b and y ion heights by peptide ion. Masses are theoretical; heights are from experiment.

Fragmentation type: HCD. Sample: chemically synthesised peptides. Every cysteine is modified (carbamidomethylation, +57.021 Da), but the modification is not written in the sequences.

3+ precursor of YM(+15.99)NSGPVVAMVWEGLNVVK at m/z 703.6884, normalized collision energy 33
147.113[0.166] y(1)
173.128[0.050] y(3)++
246.181[0.137] y(2)
311.106[0.082] b(2)
345.250[0.072] y(3)
425.149[0.040] b(3)
459.293[0.177] y(4)
512.181[0.040] b(4)
569.202[0.182] b(5)
572.377[0.054] y(5)
629.398[0.589] y(6)
666.255[0.060] b(6)
758.441[0.471] y(7)
765.324[0.467] b(7)
864.392[0.171] b(8)
935.429[0.300] b(9)
944.520[1.000] y(8)
1043.588[0.363] y(9)
1066.470[0.124] b(10)
1165.538[0.060] b(11)
1174.629[0.137] y(10)
1245.666[0.100] y(11)

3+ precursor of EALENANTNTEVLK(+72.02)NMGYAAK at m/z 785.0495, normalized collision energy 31
145.097[0.017] y(3)++
147.113[0.476] y(1)
201.087[0.546] b(2)
218.150[0.356] y(2)
255.140[0.022] y(5)++
289.187[0.416] y(3)
314.171[0.389] b(3)
443.214[0.089] b(4)
452.250[0.243] y(4)
477.739[0.080] y(8)++
509.272[0.451] y(5)
534.281[0.215] y(9)++
557.257[0.077] b(5)
583.816[0.031] y(10)++
628.294[0.173] b(6)
640.312[0.385] y(6)
742.337[0.113] b(7)
754.355[1.000] y(7)
800.397[0.043] b(14)++
843.384[0.084] b(8)
898.946[0.007] y(16)++
922.938[0.009] b(16)++
954.471[0.800] y(8)
955.967[0.008] y(17)++
957.427[0.074] b(9)
1032.981[0.002] b(18)++
1058.475[0.057] b(10)
1067.555[0.621] y(9)
1104.018[0.004] b(20)++
1166.624[0.275] y(10)
1187.517[0.108] b(11)
1286.586[0.098] b(12)
1295.666[0.131] y(11)
1396.714[0.048] y(12)
1399.670[0.035] b(13)
1510.757[0.037] y(13)
1611.805[0.009] y(14)

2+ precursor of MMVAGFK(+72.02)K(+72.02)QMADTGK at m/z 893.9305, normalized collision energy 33
147.113[0.135] y(1)
204.134[0.149] y(2)
263.088[1.000] b(2)
305.182[0.261] y(3)
362.157[0.338] b(3)
420.209[0.196] y(4)
433.194[0.038] b(4)
491.246[0.250] y(5)
575.792[0.049] y(9)++
622.286[0.278] y(6)
649.326[0.043] y(10)++
713.356[0.029] y(12)++
750.345[0.305] y(7)
950.461[0.480] y(8)
1150.577[0.273] y(9)
1297.646[0.143] y(10)
1354.667[0.519] y(11)
1425.704[0.376] y(12)
1524.773[0.103] y(13)

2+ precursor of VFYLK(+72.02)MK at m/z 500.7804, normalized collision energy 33
147.113[0.167] y(1)
247.144[0.257] b(2)
278.153[0.165] y(2)
410.207[0.019] b(3)
478.269[0.620] y(3)
591.353[0.376] y(4)
754.417[1.000] y(5)
901.485[0.341] y(6)

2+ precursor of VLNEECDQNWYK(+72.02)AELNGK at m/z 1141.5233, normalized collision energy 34
147.113[0.217] y(1)
204.134[0.711] y(2)
213.160[0.426] b(2)
318.177[1.000] y(3)
327.203[0.330] b(3)
431.261[0.567] y(4)
456.245[0.220] b(4)
560.304[0.634] y(5)
631.341[0.900] y(6)
831.457[0.612] y(7)
994.520[0.258] y(8)

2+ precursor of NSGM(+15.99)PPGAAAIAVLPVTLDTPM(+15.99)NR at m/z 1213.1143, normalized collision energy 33
175.119[0.158] y(1)
202.082[0.273] b(2)
259.104[0.347] b(3)
289.162[0.045] y(2)
406.139[0.307] b(4)
503.192[0.047] b(5)
533.250[0.182] y(4)
634.298[0.692] y(5)
657.266[0.032] b(7)
728.303[0.112] b(8)
749.325[0.056] y(6)
799.340[0.111] b(9)
862.409[0.060] y(7)
870.377[0.125] b(10)
963.456[0.082] y(8)
983.461[0.083] b(11)
1010.548[0.691] y(20)++
1054.499[0.086] b(12)
1062.525[0.052] y(9)
1153.567[0.078] b(13)
1159.578[1.000] y(10)
1272.662[0.385] y(11)
1371.730[0.148] y(12)
1442.767[0.353] y(13)
1555.851[0.148] y(14)
1626.888[0.152] y(15)
1697.925[0.100] y(16)
1923.037[0.060] y(19)

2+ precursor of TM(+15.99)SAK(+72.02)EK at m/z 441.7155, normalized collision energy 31
147.113[0.093] y(1)
249.090[0.193] b(2)
274.158[0.005] y(4)++
276.155[0.081] y(2)
304.141[0.011] b(5)++
336.122[0.030] b(3)
391.192[0.079] y(6)++
407.159[0.004] b(4)
476.271[0.144] y(3)
547.309[0.143] y(4)
607.276[0.013] b(5)
634.341[1.000] y(5)
736.318[0.003] b(6)
781.376[0.102] y(6)

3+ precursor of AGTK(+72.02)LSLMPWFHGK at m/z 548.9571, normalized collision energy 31
129.066[0.059] b(2)
147.113[0.022] y(1)
204.134[0.119] y(2)
230.114[0.027] b(3)
272.160[0.009] b(5)++
315.676[0.012] b(6)++
337.674[0.019] y(5)++
341.193[0.346] y(3)
372.219[0.001] b(7)++
386.200[0.462] y(6)++
430.230[0.045] b(4)
451.721[0.052] y(7)++
488.262[0.235] y(4)
543.314[0.090] b(5)
551.779[0.002] y(9)++
608.321[0.003] y(10)++
630.346[0.097] b(6)
674.341[0.197] y(5)
743.430[0.091] b(7)
771.394[1.000] y(6)
874.470[0.006] b(8)
902.434[0.071] y(7)
1015.518[0.008] y(8)
1102.550[0.045] y(9)
1215.634[0.028] y(10)